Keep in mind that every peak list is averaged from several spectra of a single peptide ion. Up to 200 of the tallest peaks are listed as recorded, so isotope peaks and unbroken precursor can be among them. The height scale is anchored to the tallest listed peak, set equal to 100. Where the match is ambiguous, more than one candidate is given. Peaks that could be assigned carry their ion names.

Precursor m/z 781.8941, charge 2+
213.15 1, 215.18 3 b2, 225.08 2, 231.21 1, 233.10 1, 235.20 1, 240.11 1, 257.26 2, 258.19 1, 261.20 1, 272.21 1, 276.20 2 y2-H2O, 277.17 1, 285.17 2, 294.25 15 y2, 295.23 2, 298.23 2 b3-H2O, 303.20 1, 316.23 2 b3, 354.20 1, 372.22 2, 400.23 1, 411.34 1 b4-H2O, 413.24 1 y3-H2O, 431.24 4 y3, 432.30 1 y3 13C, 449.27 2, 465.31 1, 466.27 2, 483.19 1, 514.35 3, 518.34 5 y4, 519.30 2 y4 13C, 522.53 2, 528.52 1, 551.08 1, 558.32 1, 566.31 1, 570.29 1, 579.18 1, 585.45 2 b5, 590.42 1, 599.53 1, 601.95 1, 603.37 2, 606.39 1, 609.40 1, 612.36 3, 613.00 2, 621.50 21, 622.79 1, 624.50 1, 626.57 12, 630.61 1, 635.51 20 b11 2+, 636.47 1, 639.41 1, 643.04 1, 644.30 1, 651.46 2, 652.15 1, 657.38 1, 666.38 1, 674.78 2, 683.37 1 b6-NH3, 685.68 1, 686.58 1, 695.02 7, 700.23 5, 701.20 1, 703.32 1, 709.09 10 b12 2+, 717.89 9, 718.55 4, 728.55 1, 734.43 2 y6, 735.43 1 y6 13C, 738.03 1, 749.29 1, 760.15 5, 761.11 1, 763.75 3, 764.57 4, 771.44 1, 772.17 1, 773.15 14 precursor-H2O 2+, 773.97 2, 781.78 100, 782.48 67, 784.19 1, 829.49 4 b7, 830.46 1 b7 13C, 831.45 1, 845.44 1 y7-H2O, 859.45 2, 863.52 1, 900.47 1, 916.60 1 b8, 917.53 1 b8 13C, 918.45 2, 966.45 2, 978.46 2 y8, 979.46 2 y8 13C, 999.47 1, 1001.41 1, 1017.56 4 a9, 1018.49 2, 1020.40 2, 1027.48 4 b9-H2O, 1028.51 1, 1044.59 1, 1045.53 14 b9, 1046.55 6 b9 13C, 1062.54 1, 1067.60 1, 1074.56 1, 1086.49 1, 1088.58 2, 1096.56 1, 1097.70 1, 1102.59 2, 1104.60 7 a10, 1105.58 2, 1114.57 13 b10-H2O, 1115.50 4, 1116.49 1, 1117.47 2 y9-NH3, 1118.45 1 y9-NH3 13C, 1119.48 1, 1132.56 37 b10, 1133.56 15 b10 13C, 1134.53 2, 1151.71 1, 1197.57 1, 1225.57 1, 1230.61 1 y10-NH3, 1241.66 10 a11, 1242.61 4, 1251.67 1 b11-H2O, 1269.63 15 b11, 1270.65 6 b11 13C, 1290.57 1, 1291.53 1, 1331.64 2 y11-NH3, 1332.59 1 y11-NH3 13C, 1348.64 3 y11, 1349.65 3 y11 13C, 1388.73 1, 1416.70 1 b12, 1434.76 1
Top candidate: TITIRDESESHFK
Estimated probability: 99%
Runners-up: -
Mods: none
Formula: C67H107N19O24
Monoisotopic mass: 1561.7736 Da
Intensity explained: 40%
From protein: N(4)-acetylcytidine amidohydrolase (yqfB, P67603)
Protein positions: 22-34
Taxon: Escherichia coli
Stretches of unproven order: T1-I2, I4-R5, D6-E7

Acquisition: The sample was taken from Escherichia coli. How were the ions fragmented? By HCD. Fragment masses are of low resolution, good to about 0.5 m/z.